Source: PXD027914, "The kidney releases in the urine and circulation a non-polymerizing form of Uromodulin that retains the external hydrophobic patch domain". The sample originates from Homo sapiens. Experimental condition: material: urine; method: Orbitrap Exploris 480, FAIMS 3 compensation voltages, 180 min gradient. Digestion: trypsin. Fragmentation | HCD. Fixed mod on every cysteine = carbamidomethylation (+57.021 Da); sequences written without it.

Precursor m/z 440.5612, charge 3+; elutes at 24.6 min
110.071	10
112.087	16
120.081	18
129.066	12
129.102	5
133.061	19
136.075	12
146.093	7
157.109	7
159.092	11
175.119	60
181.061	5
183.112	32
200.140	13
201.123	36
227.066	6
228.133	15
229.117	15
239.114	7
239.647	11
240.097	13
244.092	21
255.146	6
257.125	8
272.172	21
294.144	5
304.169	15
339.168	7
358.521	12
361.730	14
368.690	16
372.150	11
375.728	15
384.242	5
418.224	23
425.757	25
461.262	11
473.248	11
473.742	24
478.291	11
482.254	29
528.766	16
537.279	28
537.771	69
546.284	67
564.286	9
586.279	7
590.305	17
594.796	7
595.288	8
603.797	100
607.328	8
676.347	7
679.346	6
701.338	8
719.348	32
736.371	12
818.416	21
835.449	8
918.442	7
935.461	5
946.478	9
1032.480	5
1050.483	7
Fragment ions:
175.119	y(1)
478.291	y(3)
239.647	y(3)^2+
607.328	y(4)
304.169	y(4)^2+
736.371	y(5)
368.690	y(5)^2+
835.449	y(6)
418.224	y(6)^2+
482.254	y(7)^2+
546.284	y(8)^2+
603.797	y(9)^2+
229.117	b(2)
157.109	y(1)-H2O
461.262	y(3)-NH3
590.305	y(4)-NH3
719.348	y(5)-NH3
818.416	y(6)-NH3
946.478	y(7)-NH3
473.248	y(7)-H2O^2+
473.742	y(7)-NH3^2+
537.279	y(8)-H2O^2+
537.771	y(8)-NH3^2+
594.796	y(9)-H2O^2+
595.288	y(9)-NH3^2+
339.168	b(3)-H2O
201.123	a(2)
200.140	int. QV-CO
228.133	int. QV
244.092	int. DQ
257.125	int. QQ
372.150	int. DQQ
112.087	R-NH3 immonium
120.081	F immonium
Peptide: LDQQVEEFRR
Reliability: 99%
Modifications: none
Precursor error: -0.9 ppm
Explained intensity: 70%
Protein match: Apolipoprotein A-IV (APOA4, P06727)
Measured neutral mass: 1318.662 Da
Specificity: one end was not made by the enzyme
Order not shown by the fragments: F8-R9